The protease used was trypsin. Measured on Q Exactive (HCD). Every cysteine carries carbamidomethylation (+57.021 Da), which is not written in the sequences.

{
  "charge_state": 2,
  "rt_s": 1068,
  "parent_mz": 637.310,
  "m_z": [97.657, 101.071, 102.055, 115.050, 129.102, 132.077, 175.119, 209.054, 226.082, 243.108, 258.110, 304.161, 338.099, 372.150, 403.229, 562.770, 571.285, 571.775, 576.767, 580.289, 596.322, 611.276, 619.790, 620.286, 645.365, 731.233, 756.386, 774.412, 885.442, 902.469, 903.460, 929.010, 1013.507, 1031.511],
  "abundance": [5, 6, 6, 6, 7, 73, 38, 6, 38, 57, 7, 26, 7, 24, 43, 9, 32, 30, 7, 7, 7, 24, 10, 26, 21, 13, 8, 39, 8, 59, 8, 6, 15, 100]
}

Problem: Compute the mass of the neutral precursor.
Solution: Neutral mass: 1272.605 Da; formula: (m/z − 1.00728) × 2.

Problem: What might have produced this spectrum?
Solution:
* NQEQEK[+114.0429]VER (prob. 99%)

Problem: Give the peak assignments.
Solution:
175.119: y1
304.161: y2
403.229: y3
645.365: y4
774.412: y5
902.469: y6
1031.511: y7
580.289: y8^2+
243.108: b2
372.150: b3
885.442: y6-17
1013.507: y7-18
571.285: y8-18^2+
571.775: y8-17^2+
226.082: b2-17
258.110: int(QE)
101.071: imm Q
102.055: imm E